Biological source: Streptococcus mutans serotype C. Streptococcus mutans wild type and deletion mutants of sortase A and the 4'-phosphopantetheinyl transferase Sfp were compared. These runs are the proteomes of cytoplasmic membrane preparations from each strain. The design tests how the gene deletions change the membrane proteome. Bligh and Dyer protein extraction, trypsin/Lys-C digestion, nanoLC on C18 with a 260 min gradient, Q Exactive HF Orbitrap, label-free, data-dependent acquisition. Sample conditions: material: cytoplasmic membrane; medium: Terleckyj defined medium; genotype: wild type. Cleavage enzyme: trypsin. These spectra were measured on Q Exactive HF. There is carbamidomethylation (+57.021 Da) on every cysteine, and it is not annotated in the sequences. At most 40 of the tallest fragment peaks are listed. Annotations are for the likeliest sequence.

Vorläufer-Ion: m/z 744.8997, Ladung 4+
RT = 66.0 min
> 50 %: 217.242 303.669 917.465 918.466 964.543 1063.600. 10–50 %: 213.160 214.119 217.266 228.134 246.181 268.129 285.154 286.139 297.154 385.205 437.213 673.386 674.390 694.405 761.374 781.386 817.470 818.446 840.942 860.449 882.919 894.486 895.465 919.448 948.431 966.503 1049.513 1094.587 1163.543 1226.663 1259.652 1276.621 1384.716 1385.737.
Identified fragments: 246.18 y2, 286.14 b3-H2O, 297.15 PAQ internal, 385.21 b4-H2O, 817.47 y7, 840.94 y15²⁺, 964.54 y8, 1063.60 y9, 1226.66 y10, 1384.72 y12
Rank 1: TTTVEAPNRVNLPAQGTYVFTNKVEVK (60%)